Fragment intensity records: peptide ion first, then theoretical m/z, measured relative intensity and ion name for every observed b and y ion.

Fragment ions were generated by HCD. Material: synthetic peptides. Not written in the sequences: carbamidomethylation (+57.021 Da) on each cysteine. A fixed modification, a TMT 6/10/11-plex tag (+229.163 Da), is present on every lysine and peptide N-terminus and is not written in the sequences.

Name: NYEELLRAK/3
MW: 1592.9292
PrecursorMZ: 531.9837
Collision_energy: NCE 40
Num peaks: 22
302.211 7 y3(2+)
344.213 32 b1
358.753 5 y4(2+)
376.276 40 y1
415.295 35 y5(2+)
447.313 81 y2
479.816 25 y6(2+)
507.276 38 b2
544.337 6 y7(2+)
574.319 12 b7(2+)
603.414 3 y3
609.838 2 b8(2+)
625.869 14 y8(2+)
636.319 60 b3
716.498 2 y4
765.362 100 b4
829.582 2 y5
878.446 39 b5
958.625 3 y6
991.530 10 b6
1087.667 5 y7
1250.731 4 y8

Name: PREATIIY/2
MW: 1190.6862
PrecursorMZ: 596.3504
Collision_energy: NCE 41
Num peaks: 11
182.081 35 y1
295.165 10 y2
342.206 11 b4(2+)
392.729 70 b5(2+)
449.271 25 b6(2+)
483.324 6 b2
505.813 5 b7(2+)
612.367 10 b3
683.404 12 b4
784.451 100 b5
897.536 39 b6

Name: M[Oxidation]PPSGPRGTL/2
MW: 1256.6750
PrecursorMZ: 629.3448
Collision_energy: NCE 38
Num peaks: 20
132.102 4 y1
233.150 8 y2
272.166 5 y5(2+)
290.171 1 y3
377.206 80 b1
392.719 9 y8(2+)
441.246 34 y9(2+)
446.272 1 y4
474.258 4 b2
484.763 7 b7(2+)
513.274 2 b8(2+)
543.325 6 y5
563.797 2 b9(2+)
571.311 1 b3
600.346 11 y6
658.343 5 b4
687.378 6 y7
715.365 9 b5
784.431 17 y8
881.484 100 y9

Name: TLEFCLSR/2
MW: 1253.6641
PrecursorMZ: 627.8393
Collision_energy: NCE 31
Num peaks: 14
175.119 80 y1
262.151 6 y2
331.218 59 b1
375.235 12 y3
444.302 24 b2
535.266 13 y4
573.345 100 b3
682.334 79 y5
720.413 60 b4
811.377 32 y6
880.444 95 b5
924.461 61 y7
993.528 60 b6
1080.560 57 b7

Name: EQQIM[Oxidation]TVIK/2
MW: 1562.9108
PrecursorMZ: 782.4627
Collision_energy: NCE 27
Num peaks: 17
359.213 46 b1
376.276 100 y1
487.271 27 b2
489.360 47 y2
588.428 18 y3
603.360 4 y8(2+)
615.330 34 b3
689.476 18 y4
728.414 33 b4
836.511 12 y5
875.449 6 b5
949.595 6 y6
976.497 4 b6
1075.566 8 b7
1077.654 3 y7
1188.650 11 b8
1205.713 5 y8

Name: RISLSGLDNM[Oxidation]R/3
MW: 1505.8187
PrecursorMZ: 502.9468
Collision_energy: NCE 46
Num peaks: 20
175.119 71 y1
193.639 35 b1(2+)
250.181 6 b2(2+)
293.697 23 b3(2+)
350.239 5 b4(2+)
386.271 15 b1
393.755 15 b5(2+)
422.266 47 b6(2+)
436.197 5 y3
478.808 16 b7(2+)
499.355 2 b2
536.322 100 b8(2+)
551.224 3 y4
586.387 8 b3
593.343 15 b9(2+)
699.471 4 b4
786.503 6 b5
843.525 28 b6
956.609 2 b7
1071.636 11 b8

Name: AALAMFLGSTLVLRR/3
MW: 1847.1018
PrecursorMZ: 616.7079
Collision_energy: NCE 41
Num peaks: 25
175.119 48 y1
301.207 12 b1
328.732 3 y5(2+)
372.244 21 b2
422.772 3 y7(2+)
444.304 3 y3
451.283 5 y8(2+)
485.328 33 b3
507.825 7 y9(2+)
543.373 7 y4
556.366 100 b4
581.359 6 y10(2+)
646.879 5 y11(2+)
656.457 6 y5
682.398 4 y12(2+)
687.406 90 b5
738.940 4 y13(2+)
757.504 3 y6
774.458 4 y14(2+)
834.474 36 b6
837.502 6 b14(2+)
901.558 12 y8
947.559 4 b7
1014.642 5 y9
1161.710 4 y10

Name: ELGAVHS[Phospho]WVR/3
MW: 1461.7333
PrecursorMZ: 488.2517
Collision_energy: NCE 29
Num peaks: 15
175.119 38 y1
274.187 7 y2
359.213 6 b1
382.666 97 y5(2+)
418.745 23 b6(2+)
432.200 13 y6(2+)
460.267 32 y3
472.297 6 b2
502.244 13 b7(2+)
595.284 2 b8(2+)
600.355 100 b4
627.265 18 y4
644.818 3 b9(2+)
699.424 68 b5
764.324 6 y5

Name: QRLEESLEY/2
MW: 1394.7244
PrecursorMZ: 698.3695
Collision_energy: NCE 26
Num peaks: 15
182.081 5 y1
311.124 2 y2
358.229 1 b1
378.732 5 b4(2+)
443.253 9 b5(2+)
486.769 9 b6(2+)
514.330 1 b2
543.311 18 b7(2+)
607.833 100 b8(2+)
756.457 3 b4
885.499 4 b5
972.531 4 b6
1038.510 1 y8
1085.615 11 b7
1214.658 8 b8

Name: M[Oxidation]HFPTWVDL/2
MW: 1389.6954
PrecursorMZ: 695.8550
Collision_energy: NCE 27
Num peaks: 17
132.102 2 y1
247.129 8 y2
346.197 4 y3
377.206 2 b1
379.696 3 b4(2+)
430.220 30 b5(2+)
514.265 51 b2
523.260 69 b6(2+)
532.277 6 y4
572.794 61 b7(2+)
630.308 100 b8(2+)
661.333 46 b3
730.377 18 y6
859.433 16 b5
877.445 5 y7
1045.513 9 b6
1144.581 4 b7

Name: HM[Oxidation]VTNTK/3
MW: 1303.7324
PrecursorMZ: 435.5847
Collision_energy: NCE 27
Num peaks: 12
239.165 11 y2(2+)
257.636 100 b2(2+)
307.170 92 b3(2+)
357.694 43 b4(2+)
367.229 41 b1
376.276 48 y1
414.715 15 b5(2+)
477.323 65 y2
514.265 33 b2
591.366 97 y3
613.333 24 b3
692.414 55 y4